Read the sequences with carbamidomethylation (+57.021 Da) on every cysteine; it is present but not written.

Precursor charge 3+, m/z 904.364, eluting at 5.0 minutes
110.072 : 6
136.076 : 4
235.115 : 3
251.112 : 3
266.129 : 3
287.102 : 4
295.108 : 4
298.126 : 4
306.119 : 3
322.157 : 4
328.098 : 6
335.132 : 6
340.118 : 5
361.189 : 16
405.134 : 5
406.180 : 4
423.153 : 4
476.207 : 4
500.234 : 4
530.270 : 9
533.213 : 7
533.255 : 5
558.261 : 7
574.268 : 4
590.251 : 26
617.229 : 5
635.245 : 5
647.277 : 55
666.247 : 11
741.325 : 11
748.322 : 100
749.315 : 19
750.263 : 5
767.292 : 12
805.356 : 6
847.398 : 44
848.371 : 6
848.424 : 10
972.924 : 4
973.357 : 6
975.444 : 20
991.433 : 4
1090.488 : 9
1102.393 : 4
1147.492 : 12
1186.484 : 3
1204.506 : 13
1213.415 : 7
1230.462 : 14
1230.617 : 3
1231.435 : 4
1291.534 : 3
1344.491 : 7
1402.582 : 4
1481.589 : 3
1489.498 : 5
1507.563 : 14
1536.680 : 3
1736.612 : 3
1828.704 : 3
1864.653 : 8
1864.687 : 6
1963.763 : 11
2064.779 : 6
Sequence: DYGSENTN[Deamidated]GYQGGYGGDGAVTGGGDGER, probability 95%
Mods: deamidation on N8
Elemental formula: C109H155N33O49
Theoretical neutral mass: 2710.0651 Da
Explained intensity: 69%
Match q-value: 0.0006
Observed mass: 2710.070 Da
Order not shown by the fragments: D1-S4, E5-N6, N8-Y10, G18-A19, G26-R28
Peaks accounted for: 136.076 (Imm-Y) | 361.189 (y_3) | 405.134 (b_4-18) | 423.153 (b_4) | 476.207 (y_4) | 590.251 (y_6) | 647.277 (y_7) | 666.247 (b_6) | 741.325 (y_17^2) | 748.322 (y_8) | 750.263 (b_7-17) | 767.292 (b_7) | 805.356 (y_18^2) | 847.398 (y_9) | 975.444 (y_11) | 1090.488 (y_12) | 1102.393 (b_10) | 1147.492 (y_13) | 1204.506 (y_14) | 1213.415 (b_11-17) | 1230.462 (b_11) | 1344.491 (b_13) | 1507.563 (b_14) | 1736.612 (b_17) | 1864.687 (b_19) | 1963.763 (b_20) | 2064.779 (b_21)

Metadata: Recorded for this sample: organism: Hordeum vulgare; strain: Golden Promise; material: embryo; extract: phosphopeptide enrichment (HAMMOC, titania). The digesting enzyme was trypsin. Recorded on TripleTOF 5600.